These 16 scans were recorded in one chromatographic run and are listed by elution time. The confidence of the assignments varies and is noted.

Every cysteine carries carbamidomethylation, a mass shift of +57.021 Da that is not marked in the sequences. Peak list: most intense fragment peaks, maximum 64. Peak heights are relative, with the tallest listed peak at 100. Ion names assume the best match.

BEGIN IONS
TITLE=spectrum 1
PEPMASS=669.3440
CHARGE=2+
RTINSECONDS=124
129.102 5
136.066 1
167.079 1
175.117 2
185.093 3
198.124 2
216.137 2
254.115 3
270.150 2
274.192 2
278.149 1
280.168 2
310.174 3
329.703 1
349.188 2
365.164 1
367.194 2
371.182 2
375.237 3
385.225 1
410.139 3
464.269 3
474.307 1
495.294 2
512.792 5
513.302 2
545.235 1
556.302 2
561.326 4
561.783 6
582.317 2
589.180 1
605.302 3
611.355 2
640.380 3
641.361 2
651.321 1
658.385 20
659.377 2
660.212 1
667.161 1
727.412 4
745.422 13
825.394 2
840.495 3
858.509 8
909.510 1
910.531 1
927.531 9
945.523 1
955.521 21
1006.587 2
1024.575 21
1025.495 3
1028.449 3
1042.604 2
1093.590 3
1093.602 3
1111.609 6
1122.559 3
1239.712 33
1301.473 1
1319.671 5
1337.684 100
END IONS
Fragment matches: 175.117 y1, 375.237 y3, 474.307 y4, 561.326 y5, 658.385 y6, 329.703 y6²⁺, 825.394 y7, 1025.495 y9, 1122.559 y10, 561.783 y10²⁺, 605.302 y11²⁺, 216.137 b2, 513.302 b5, 640.380 y6-H2O, 641.361 y6-NH3, 727.412 y7-H3PO4, 840.495 y8-H3PO4, 927.531 y9-H3PO4, 464.269 y9-H3PO4²⁺, 1024.575 y10-H3PO4, 512.792 y10-H3PO4²⁺, 1111.609 y11-H3PO4, 556.302 y11-H3PO4²⁺, 198.124 b2-H2O, 495.294 b5-H2O, 582.317 b6-H3PO4, 1337.684 parent
Candidate: KSPSIS(ph)PSVSLR
Estimated confidence: uncertain
Lower-ranked matches: KSPS(ph)ISPSVSLR [uncertain]
The site of the modification is ambiguous.

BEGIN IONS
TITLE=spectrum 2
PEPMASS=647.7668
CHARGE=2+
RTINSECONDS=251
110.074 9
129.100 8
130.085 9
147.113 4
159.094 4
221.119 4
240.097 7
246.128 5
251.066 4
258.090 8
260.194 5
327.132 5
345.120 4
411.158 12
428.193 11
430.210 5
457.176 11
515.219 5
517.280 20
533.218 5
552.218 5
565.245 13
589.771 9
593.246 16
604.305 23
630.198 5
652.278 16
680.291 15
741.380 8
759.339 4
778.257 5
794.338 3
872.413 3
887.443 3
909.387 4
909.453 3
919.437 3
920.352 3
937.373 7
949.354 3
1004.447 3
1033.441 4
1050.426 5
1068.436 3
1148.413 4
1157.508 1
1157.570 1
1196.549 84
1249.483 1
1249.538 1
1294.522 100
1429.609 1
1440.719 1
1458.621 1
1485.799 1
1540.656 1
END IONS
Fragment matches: 147.113 y1, 260.194 y2, 517.280 y4, 604.305 y5, 741.380 y6, 240.097 b2, 778.257 b6, 1148.413 b9, 129.100 y1-H2O, 130.085 y1-NH3, 593.246 b5-H3PO4, 680.291 b6-H3PO4, 937.373 b8-H3PO4, 1050.426 b9-H3PO4, 1294.522 parent, 345.120 int(SPC), 110.074 Imm-H
Candidate: (pyro)-QQS(ph)FHSPCIK
Estimated confidence: probable
Explained intensity: 49%
Residues whose order the peaks leave open: Q1-Q2, S3-F4, P7-C8

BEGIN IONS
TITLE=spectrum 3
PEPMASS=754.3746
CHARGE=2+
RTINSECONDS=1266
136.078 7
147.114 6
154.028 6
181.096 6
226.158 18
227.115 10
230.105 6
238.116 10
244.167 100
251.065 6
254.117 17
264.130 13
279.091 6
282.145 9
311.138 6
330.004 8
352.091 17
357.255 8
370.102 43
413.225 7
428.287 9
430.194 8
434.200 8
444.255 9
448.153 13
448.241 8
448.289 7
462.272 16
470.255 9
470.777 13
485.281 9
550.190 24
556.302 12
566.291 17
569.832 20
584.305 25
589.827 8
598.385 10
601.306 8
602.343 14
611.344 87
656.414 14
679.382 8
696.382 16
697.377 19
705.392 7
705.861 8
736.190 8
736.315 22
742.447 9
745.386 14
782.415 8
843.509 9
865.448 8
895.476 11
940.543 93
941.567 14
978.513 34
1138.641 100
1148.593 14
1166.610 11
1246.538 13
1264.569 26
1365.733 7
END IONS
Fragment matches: 147.114 y1, 244.167 y2, 357.255 y3, 428.287 y4, 598.385 y6, 742.447 y8, 843.509 y9, 940.543 y10, 470.777 y10²⁺, 1138.641 y12, 569.832 y12²⁺, 370.102 b3, 1264.569 b13, 462.272 y10-NH3²⁺, 611.344 y13-H2O²⁺, 352.091 b3-H2O, 550.190 b5-H2O, 1166.610 b13-H3PO4, 705.392 parent-H3PO4²⁺
Candidate: S(ph)TTPTPTGSGLAIPK
Estimated confidence: uncertain
Lower-ranked matches: STT(ph)PTPTGSGLAIPK [outside chance]; ST(ph)TPTPTGSGLAIPK [outside chance]
The site of the modification is ambiguous.

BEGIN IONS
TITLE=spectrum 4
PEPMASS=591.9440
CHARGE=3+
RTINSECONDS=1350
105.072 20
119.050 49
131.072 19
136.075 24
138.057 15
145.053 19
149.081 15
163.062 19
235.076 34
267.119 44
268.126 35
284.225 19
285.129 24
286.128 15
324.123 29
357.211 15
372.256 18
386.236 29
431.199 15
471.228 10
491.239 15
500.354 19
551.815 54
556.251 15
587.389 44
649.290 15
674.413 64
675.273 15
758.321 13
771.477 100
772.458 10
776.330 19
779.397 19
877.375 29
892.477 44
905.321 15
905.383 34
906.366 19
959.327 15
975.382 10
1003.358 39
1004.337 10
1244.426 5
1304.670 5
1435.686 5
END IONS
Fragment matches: 500.354 y4, 587.389 y5, 674.413 y6, 771.477 y7, 386.236 y7²⁺, 491.239 b5, 1003.358 b9, 675.273 b7-H3PO4, 776.330 b8-H3PO4, 905.383 b9-H3PO4, 136.075 Imm-Y
Candidate: GGYGRDS(ph)TEPSSLLVR
Estimated confidence: favoured
Lower-ranked matches: GGYGRDST(ph)EPSSLLVR [outside chance]
The site of the modification is ambiguous.

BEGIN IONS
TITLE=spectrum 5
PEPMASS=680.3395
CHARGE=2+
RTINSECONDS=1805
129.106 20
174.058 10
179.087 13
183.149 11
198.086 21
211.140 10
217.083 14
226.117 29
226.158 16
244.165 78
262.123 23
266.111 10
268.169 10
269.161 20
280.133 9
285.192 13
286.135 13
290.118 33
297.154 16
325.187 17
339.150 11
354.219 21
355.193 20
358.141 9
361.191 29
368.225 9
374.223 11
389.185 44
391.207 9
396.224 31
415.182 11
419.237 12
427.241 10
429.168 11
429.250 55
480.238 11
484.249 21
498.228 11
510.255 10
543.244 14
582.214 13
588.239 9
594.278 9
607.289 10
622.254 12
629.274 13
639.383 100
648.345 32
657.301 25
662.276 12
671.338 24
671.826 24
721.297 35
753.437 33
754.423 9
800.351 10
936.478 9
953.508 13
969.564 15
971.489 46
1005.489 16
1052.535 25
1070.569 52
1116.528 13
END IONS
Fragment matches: 244.165 y2, 391.207 y3, 1005.489 y8, 226.158 b2, 355.193 b3, 484.249 b4, 1116.528 b9, 607.289 b10²⁺, 648.345 parent-CH4SO²⁺, 671.338 parent-H2O²⁺, 671.826 parent-NH3²⁺
Candidate: KPEETRPMM(ox)PK
Estimated confidence: favoured
Lower-ranked matches: KPEETRPM(ox)MPK [outside chance]
The site of the modification is ambiguous.

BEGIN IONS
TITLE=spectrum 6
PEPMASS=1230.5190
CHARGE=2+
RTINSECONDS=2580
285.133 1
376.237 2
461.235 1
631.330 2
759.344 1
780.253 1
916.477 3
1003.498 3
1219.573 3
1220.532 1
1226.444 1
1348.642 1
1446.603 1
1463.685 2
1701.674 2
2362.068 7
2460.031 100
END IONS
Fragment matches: 461.235 y4, 631.330 y6, 916.477 y9, 1003.498 y10, 1219.573 y12, 1348.642 y13, 1701.674 y16, 759.344 b8, 1446.603 b15-H3PO4
Candidate: GSGEDSLLS(ph)ADESESPTSGLNAEK
Estimated confidence: probable
Explained intensity: 14%
Residues whose order the peaks leave open: G1-L8, S9-D11, S13-E14, P16-S18, G19-L20, N21-K24

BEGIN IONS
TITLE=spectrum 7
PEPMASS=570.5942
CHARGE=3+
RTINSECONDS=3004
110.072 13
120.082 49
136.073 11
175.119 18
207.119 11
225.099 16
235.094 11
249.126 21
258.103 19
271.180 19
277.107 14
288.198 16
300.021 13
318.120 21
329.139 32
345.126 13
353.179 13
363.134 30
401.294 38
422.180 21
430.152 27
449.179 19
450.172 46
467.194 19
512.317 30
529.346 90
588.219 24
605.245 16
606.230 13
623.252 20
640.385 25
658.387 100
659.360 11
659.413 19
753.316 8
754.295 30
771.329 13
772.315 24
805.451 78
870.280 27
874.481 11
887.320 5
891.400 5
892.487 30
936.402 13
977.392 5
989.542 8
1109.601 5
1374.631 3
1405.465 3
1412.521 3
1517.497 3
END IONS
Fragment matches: 175.119 y1, 288.198 y2, 401.294 y3, 529.346 y4, 658.387 y5, 805.451 y6, 892.487 y7, 989.542 y8, 467.194 b4, 271.180 y2-NH3, 512.317 y4-NH3, 640.385 y5-H2O, 874.481 y7-H2O, 225.099 b2-H2O, 450.172 b4-NH3, 623.252 b6-H3PO4, 887.320 b8-H2O, 110.072 Imm-H, 120.082 Imm-F
Candidate: QNHSSS(ph)PSFEQLIR
Estimated confidence: favoured
Lower-ranked matches: QNHSS(ph)SPSFEQLIR [outside chance]
The site of the modification is ambiguous.

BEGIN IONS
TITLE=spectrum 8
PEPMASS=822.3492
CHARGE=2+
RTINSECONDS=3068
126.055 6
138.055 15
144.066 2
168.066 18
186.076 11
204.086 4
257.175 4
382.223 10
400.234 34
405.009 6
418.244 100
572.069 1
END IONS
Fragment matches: no ion series assigned
Candidate: SNSVHES(ph)TENLYAL
Estimated confidence: outside chance
Lower-ranked matches: SNS(ph)VHESTENLYAL [outside chance]; S(ph)NSVHESTENLYAL [outside chance]; SNSVHEST(ph)ENLYAL [outside chance]
The site of the modification is ambiguous.

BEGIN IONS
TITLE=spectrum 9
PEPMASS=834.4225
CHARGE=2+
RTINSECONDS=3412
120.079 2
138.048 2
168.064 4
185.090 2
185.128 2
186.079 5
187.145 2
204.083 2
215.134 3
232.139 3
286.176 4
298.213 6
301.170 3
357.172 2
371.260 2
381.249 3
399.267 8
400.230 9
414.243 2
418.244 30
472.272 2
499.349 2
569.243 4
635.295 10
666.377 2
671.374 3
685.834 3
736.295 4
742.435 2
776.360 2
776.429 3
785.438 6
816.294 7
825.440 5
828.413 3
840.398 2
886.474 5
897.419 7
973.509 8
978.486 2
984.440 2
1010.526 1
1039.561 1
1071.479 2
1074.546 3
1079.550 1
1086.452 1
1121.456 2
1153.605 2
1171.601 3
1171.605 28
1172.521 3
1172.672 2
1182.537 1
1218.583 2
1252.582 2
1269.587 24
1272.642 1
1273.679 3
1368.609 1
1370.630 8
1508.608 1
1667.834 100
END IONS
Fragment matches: 232.139 y2, 569.243 y5, 840.398 y8, 897.419 y9, 984.440 y10, 1071.479 y11, 1172.521 y12, 1269.587 y13, 635.295 y13²⁺, 1370.630 y14, 185.128 b2, 298.213 b3, 399.267 b4, 414.243 y4-H3PO4, 671.374 y7-H3PO4, 400.230 y9-H3PO4²⁺, 886.474 y10-H3PO4, 973.509 y11-H3PO4, 1074.546 y12-H3PO4, 1171.605 y13-H3PO4, 1272.642 y14-H3PO4, 381.249 b4-H2O, 666.377 b7-H2O, 785.438 parent-H3PO4²⁺, 1667.834 parent, 286.176 int(ALT)
Candidate: LALTPTSSGASLGLS(ph)GR
Estimated confidence: secure
Explained intensity: 68%
Residues whose order the peaks leave open: L1-A2, A10-L12, G13-S15, G16-R17

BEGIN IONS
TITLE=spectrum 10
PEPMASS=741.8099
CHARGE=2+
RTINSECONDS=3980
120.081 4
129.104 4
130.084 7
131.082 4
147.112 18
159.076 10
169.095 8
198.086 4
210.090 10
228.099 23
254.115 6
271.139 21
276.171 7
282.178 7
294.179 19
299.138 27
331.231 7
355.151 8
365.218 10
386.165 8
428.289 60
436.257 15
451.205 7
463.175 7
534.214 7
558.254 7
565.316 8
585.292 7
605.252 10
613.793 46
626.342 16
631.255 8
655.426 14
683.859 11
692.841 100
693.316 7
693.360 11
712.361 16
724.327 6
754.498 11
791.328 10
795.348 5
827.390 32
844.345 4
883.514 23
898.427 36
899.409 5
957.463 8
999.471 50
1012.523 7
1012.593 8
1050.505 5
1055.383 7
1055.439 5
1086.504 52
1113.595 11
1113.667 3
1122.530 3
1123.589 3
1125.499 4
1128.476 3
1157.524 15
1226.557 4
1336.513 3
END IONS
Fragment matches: 147.112 y1, 294.179 y2, 365.218 y3, 436.257 y4, 712.361 y6, 827.390 y7, 898.427 y8, 999.471 y9, 1086.504 y10, 159.076 b2, 1336.513 b13, 130.084 y1-NH3, 276.171 y2-H2O, 1226.557 y12-H3PO4, 613.793 y12-H3PO4²⁺, 228.099 b3-H3PO4, 299.138 b4-H3PO4, 386.165 b5-H3PO4, 558.254 b7-H3PO4, 131.082 a2, 120.081 Imm-F
Candidate: SAS(ph)ASTADFEAAFK
Estimated confidence: secure
Explained intensity: 45%
Residues whose order the peaks leave open: S1-A2, S3-A4, F9-E10

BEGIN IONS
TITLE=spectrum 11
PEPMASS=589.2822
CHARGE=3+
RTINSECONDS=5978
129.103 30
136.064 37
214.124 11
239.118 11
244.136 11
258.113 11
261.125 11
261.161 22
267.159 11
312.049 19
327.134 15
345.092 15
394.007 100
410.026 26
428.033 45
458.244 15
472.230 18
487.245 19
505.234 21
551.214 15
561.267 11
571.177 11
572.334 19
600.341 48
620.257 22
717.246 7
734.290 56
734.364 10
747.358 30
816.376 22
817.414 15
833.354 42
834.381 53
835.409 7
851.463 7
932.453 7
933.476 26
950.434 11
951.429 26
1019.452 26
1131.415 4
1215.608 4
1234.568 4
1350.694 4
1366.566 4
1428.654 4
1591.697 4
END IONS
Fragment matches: 505.234 y4, 620.257 y5, 734.290 y6, 833.354 y7, 1019.452 y9, 487.245 b5, 600.341 b6, 747.358 b7, 834.381 b8, 933.476 b9, 129.103 y1-H2O, 816.376 b8-H2O, 572.334 a6
Candidate: KTGAEIM(ox)SVVNDDENK
Estimated confidence: probable
Explained intensity: 44%
Residues whose order the peaks leave open: K1-E5, D13-K16

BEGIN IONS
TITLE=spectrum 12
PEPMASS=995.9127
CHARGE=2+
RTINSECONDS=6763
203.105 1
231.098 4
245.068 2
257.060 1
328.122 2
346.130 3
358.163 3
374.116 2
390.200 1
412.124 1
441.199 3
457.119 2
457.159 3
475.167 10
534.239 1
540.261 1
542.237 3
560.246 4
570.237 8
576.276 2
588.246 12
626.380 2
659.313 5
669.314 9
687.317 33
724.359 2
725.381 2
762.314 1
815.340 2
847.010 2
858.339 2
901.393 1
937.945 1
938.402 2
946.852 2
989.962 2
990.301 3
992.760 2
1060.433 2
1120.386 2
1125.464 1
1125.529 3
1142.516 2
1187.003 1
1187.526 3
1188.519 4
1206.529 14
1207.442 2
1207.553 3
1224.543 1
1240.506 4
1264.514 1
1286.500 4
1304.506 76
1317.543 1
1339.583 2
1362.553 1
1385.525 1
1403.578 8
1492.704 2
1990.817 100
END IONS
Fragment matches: 1207.442 y10, 1304.506 y11, 1403.578 y12, 231.098 b2, 346.130 b3, 475.167 b4, 588.246 b5, 687.317 b6, 1362.553 b12, 1206.529 y11-H3PO4, 1240.506 y11-CH4SO, 1286.500 y11-H2O, 1339.583 y12-CH4SO, 457.159 b4-H2O, 570.237 b5-H2O, 669.314 b6-H2O, 203.105 a2, 1990.817 parent, 358.163 int(DEI), 374.116 int(EDE)
Candidate: TEDEIVPSM(ox)DTQESS(ph)VK
Estimated confidence: uncertain
Lower-ranked matches: TEDEIVPSM(ox)DTQES(ph)SVK [uncertain]; TEDEIVPSM(ox)DT(ph)QESSVK [outside chance]
The site of the modification is ambiguous.

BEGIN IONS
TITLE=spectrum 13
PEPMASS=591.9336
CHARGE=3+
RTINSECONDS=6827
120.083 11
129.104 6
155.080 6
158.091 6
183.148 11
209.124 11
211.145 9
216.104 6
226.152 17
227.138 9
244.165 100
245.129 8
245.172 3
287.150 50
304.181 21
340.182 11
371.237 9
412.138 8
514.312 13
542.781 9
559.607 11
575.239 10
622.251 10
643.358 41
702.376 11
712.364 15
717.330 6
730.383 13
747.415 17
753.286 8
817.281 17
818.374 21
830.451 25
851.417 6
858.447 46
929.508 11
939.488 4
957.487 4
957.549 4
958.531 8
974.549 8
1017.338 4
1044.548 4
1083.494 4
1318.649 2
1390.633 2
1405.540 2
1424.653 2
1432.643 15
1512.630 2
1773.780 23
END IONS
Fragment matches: 244.165 y2, 817.281 y7, 304.181 b2, 514.312 b4, 643.358 b5, 730.383 b6, 858.447 b7, 1044.548 b9, 129.104 y1-H2O, 227.138 y2-NH3, 753.286 y7-CH4SO, 818.374 y8-H3PO4, 287.150 b2-NH3, 1432.643 b13-H3PO4, 1512.630 b13-H2O, 830.451 a7, 1773.780 parent, 183.148 int(PL-CO), 211.145 int(PL), 120.083 Imm-F
Candidate: FRPLESQVSM(ox)GS(ph)DPK
Estimated confidence: probable
Lower-ranked matches: FRPLESQVS(ph)M(ox)GSDPK [outside chance]
The site of the modification is ambiguous.
Explained intensity: 66%
Residues whose order the peaks leave open: F1-R2, P3-L4, M10-D13, P14-K15

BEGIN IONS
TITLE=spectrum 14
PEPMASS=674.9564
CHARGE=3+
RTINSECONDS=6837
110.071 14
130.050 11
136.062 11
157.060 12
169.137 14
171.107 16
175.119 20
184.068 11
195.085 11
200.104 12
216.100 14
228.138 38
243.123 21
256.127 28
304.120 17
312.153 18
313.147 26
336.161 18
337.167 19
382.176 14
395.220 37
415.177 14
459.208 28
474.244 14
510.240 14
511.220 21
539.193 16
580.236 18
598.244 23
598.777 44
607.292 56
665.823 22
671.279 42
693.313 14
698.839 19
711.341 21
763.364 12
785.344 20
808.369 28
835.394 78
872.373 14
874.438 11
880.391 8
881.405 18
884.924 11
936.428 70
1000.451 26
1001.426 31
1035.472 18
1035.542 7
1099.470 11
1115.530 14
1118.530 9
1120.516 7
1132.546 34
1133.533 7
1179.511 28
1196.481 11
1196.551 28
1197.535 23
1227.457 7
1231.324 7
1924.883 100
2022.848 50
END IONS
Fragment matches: 175.119 y1, 459.208 y3, 785.344 y6, 872.373 y7, 1000.451 y9, 1196.551 y11, 598.777 y11²⁺, 698.839 y13²⁺, 763.364 y14²⁺, 835.394 y16²⁺, 884.924 y17²⁺, 395.220 y3-CH4SO, 936.428 y9-CH4SO, 1179.511 y11-NH3, 157.060 b2-H3PO4, 256.127 b3-H3PO4, 313.147 b4-H3PO4, 216.100 int(GAS), 228.138 int(VGA), 110.071 Imm-H
Candidate: S(ph)SVGSESLPVGASNPDHM(ox)R
Estimated confidence: uncertain
Lower-ranked matches: SS(ph)VGSESLPVGASNPDHM(ox)R [outside chance]
The site of the modification is ambiguous.

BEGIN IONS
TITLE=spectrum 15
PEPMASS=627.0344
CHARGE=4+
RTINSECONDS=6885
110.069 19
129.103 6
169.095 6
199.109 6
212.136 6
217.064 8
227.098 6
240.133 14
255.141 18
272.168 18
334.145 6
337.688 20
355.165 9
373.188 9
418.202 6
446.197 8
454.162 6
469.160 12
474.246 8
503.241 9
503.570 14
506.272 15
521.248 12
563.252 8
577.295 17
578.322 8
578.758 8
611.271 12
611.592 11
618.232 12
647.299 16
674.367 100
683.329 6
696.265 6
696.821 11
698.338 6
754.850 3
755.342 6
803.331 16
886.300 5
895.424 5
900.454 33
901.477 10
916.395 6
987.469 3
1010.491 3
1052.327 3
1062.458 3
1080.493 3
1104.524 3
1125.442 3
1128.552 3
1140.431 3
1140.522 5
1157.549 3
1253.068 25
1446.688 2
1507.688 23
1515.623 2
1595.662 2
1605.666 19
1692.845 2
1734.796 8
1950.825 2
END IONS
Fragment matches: 272.168 y2, 506.272 y4, 674.367 y6, 337.688 y6²⁺, 900.454 y8, 755.342 y13²⁺, 446.197 b4, 1605.666 b14, 803.331 b14²⁺, 916.395 b16²⁺, 255.141 y2-NH3, 418.202 y3-NH3, 647.299 b12-H3PO4²⁺, 696.821 b13-H3PO4²⁺, 1507.688 b14-H3PO4, 169.095 int(PA), 240.133 int(PAA), 110.069 Imm-H
Candidate: DSSRGS(ph)GRIEEHVDPEPAAYPR
Estimated confidence: favoured
Lower-ranked matches: DSS(ph)RGSGRIEEHVDPEPAAYPR [outside chance]; DS(ph)SRGSGRIEEHVDPEPAAYPR [outside chance]
The site of the modification is ambiguous.

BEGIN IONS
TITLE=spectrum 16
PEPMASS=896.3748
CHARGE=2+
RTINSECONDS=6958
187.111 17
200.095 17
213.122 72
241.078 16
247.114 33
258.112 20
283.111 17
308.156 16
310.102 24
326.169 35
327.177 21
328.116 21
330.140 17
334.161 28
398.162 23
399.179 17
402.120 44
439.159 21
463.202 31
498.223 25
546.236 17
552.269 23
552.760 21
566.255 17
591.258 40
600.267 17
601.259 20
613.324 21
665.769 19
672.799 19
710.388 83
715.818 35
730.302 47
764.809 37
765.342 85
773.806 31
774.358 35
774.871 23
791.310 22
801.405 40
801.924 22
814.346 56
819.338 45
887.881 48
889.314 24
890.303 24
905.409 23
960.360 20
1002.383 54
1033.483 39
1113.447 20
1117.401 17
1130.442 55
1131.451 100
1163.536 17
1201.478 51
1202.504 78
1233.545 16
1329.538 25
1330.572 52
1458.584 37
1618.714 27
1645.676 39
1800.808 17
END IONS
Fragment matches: 334.161 y3, 463.202 y4, 591.258 y5, 402.120 b3, 889.314 b8, 1002.383 b9, 1130.442 b10, 1201.478 b11, 601.259 b11²⁺, 1329.538 b12, 1458.584 b13, 1113.447 b10-NH3, 552.269 b11-H3PO4²⁺, 764.809 b14-NH3²⁺, 814.346 b15-NH3²⁺
Candidate: S(ph)PHPSTSDLQAQESVE
Estimated confidence: favoured
Lower-ranked matches: SPHPS(ph)TSDLQAQESVE [outside chance]
The site of the modification is ambiguous.

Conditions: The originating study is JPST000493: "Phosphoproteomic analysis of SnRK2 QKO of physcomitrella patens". Experimental condition: organism: Physcomitrella patens. Cleaved with trypsin. The instrument used was TripleTOF 5600.